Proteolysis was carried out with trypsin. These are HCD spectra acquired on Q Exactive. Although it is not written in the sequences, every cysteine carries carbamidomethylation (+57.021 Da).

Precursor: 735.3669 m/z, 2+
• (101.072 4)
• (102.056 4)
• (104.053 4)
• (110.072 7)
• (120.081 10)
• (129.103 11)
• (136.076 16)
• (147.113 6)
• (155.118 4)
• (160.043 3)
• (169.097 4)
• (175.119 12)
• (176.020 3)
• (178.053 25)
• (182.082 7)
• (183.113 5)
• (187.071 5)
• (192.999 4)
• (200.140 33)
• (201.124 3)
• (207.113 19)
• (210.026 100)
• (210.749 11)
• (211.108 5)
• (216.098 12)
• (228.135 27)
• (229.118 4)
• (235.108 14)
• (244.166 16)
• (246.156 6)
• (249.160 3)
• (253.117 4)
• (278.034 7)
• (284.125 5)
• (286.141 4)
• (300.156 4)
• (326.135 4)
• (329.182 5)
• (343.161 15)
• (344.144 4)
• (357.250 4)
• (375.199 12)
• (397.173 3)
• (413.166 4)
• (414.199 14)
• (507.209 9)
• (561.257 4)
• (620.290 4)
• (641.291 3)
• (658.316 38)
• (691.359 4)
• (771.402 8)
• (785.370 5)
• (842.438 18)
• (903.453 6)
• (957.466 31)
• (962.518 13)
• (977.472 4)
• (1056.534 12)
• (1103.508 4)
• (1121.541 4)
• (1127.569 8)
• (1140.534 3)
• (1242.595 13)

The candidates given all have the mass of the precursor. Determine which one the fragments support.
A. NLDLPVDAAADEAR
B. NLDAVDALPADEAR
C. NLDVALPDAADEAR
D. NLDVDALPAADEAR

B, sequence NLDAVDALPADEAR.

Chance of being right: 99%
Annotated peaks: 102.056 [immonium E], 175.119 [y1], 200.140 [a2], 211.108 [b2-NH3], 228.135 [b2], 246.156 [y2], 284.125 [int. PAD], 286.141 [int. DAV], 300.156 [int. LDA], 326.135 [b3-NH3], 343.161 [b3], 375.199 [y3], 397.173 [b4-NH3], 413.166 [int. PADE], 414.199 [b4], 641.291 [y6-NH3], 658.316 [y6], 771.402 [y7], 842.438 [y8], 957.466 [y9], 1056.534 [y10], 1127.569 [y11], 1242.595 [y12]